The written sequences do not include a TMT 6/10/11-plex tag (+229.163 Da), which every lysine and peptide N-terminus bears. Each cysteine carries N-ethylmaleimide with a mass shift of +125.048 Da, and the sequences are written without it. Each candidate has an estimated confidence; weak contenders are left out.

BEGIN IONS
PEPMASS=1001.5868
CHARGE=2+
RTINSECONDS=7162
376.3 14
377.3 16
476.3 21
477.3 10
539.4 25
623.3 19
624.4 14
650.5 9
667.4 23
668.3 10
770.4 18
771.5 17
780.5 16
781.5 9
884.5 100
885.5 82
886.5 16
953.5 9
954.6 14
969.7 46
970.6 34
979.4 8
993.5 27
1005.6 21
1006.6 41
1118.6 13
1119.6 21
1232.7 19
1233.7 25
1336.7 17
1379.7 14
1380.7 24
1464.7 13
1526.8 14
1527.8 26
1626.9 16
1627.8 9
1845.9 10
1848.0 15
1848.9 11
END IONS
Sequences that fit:
  FVFFNIPQIQYK | 0.99
Molecular formula: C94[13C]8H150N18[15N]2O21
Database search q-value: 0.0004
From protein: Small ribosomal subunit protein mS25 (Mrps25, Q9D125)
Residues: 47-58
Species: Mus musculus
Precursor neutral mass: 2001.159 Da
Ion assignments: 376.3 [y1]; 377.3 [b1]; 476.3 [b2]; 539.4 [y2]; 623.3 [b3]; 667.4 [y3]; 668.3 [y3 iso1]; 770.4 [b4]; 780.5 [y4]; 781.5 [y4 iso1]; 884.5 [b5]; 979.4 [b6-H2O]; 1005.6 [y6]; 1118.6 [y7]; 1232.7 [y8]; 1379.7 [y9]; 1526.8 [y10]; 1626.9 [b11]; 1627.8 [b11 iso1]

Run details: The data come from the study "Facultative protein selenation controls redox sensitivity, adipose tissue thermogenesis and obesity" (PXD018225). The specimen is from Mus musculus. Digested with trypsin. Instrument and fragmentation method: LTQ Orbitrap Velos, CID. Fragment m/z values are accurate only to about 0.5.